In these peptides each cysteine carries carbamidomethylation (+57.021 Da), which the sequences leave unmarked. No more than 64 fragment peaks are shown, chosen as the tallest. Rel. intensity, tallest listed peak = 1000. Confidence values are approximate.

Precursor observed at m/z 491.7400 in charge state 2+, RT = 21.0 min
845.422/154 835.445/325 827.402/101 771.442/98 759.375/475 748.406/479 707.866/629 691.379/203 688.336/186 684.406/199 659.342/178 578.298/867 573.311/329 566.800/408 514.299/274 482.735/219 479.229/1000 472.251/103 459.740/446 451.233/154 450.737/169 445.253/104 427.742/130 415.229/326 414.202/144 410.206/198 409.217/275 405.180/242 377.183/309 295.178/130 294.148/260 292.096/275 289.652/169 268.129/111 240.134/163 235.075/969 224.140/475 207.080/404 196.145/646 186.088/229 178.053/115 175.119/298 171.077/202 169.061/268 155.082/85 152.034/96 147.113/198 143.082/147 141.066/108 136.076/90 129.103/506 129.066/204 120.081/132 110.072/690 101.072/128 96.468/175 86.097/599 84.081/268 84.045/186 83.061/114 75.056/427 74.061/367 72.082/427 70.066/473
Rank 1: M(ox)SGIVGQM(ox)K - almost certain, 99%
PTMs: oxidation on M1 and oxidation on M8 | Calculated monoisotopic mass: 981.4623 Da | Mass error: +3.2 ppm | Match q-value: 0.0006 | Protein match: Dolichyl-diphosphooligosaccharide--protein glycosyltransferase subunit 1 (WBGene00098471, A0A2A6CAG0) | Location: 520-528 | Stretches of unproven order: M1-S2, G6-Q7
Assigned peaks: 147.113 y1, 294.148 y2, 479.229 y4, 578.298 y5, 289.652 y5^2, 691.379 y6, 748.406 y7, 235.075 b2, 292.096 b3, 405.180 b4, 129.103 y1-H2O, 415.229 y4-CH4SO, 514.299 y5-CH4SO, 684.406 y7-CH4SO, 771.442 y8-CH4SO, 409.217 y8-H2O^2, 171.077 b2-CH4SO, 207.080 a2, 377.183 a4, 459.740 parent-CH4SO^2, 482.735 parent-H2O^2, 72.082 imm(V), 84.045 imm(Q-NH3), 84.081 imm(K-NH3), 86.097 imm(L/I), 101.072 imm(Q)

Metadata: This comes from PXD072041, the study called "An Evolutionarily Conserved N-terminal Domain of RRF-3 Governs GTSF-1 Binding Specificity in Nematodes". Organisms in this study: Caenorhabditis briggsae and Pristionchus pacificus. Recorded for this sample: material: whole animals (gravid adults); genotype: wild type; treatment: IgG control (rabbit IgG); time: adult; extract: immunoprecipitation. The protease here was trypsin. Measured on Q Exactive Plus (HCD).